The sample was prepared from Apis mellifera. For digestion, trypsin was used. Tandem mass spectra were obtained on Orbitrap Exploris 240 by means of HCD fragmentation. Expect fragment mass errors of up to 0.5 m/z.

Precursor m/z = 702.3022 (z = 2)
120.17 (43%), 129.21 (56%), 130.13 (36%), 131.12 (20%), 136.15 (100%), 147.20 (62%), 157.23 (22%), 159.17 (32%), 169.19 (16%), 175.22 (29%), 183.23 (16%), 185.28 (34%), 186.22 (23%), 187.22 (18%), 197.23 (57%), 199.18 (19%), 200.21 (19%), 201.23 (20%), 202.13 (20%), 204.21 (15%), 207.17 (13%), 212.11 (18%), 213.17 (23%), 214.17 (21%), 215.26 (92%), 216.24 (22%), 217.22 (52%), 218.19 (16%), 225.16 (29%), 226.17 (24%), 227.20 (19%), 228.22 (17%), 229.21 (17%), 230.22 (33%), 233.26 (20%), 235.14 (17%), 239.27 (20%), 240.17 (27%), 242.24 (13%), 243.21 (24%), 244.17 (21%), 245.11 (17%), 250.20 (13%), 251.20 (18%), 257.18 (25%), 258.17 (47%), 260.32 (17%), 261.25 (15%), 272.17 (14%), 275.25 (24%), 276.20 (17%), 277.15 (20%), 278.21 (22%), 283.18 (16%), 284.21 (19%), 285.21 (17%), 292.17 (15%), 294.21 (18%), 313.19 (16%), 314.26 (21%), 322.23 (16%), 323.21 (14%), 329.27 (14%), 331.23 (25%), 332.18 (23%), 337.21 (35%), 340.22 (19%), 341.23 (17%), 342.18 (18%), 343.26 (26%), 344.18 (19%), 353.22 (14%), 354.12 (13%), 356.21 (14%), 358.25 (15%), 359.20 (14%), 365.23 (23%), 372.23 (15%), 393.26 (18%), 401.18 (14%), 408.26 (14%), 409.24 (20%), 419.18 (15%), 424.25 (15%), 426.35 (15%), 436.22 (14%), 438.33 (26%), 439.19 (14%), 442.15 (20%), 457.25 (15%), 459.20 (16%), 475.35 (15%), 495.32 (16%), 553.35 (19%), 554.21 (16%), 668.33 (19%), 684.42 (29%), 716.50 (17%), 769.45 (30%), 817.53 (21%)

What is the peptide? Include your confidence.
EIDNYTDDYQK
Estimated confidence: near certain

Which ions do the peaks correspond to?
147.20 y1, 275.25 y2, 438.33 y3, 553.35 y4, 668.33 y5, 769.45 y6, 243.21 b2, 358.25 b3, 129.21 y1-H2O, 225.16 b2-H2O, 340.22 b3-H2O, 215.26 a2, 136.15 imm(Y)

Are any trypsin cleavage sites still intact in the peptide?
None.